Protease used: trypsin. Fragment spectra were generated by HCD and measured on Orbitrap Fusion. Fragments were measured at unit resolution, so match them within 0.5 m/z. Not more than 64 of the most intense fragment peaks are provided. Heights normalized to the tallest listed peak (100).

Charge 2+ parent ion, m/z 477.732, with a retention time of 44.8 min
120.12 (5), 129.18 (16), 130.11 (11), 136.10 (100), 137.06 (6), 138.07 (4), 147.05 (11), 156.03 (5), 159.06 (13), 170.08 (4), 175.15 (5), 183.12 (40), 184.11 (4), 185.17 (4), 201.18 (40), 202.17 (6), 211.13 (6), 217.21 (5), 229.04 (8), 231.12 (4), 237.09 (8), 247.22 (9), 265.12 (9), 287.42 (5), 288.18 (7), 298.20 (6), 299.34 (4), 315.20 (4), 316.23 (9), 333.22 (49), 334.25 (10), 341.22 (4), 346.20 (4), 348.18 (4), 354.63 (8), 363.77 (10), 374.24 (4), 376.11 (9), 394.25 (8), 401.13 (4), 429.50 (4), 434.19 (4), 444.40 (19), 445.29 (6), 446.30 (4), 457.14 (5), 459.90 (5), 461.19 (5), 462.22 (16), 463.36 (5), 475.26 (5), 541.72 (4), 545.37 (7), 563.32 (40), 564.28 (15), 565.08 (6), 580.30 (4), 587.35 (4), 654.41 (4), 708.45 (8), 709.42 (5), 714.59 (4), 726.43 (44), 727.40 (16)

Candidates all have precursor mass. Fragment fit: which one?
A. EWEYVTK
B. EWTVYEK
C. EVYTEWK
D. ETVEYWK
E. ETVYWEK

Candidate C. The number of matched b and y ions is 3 for A, 2 for B, 7 for C, 3 for D and 3 for E.

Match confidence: secure
Peak identities: 129.18 -> y1-18, 136.10 -> immonium Y, 147.05 -> y1, 159.06 -> immonium W, 201.18 -> a2, 211.13 -> b2-18, 229.04 -> b2, 315.20 -> y2-18, 316.23 -> y2-17, 333.22 -> y2, 354.63 -> y5-18^2+, 363.77 -> y5^2+, 374.24 -> b3-18, 462.22 -> y3, 463.36 -> y3 13C, 475.26 -> b4-18, 545.37 -> y4-18, 563.32 -> y4, 564.28 -> y4 13C, 726.43 -> y5, 727.40 -> y5 13C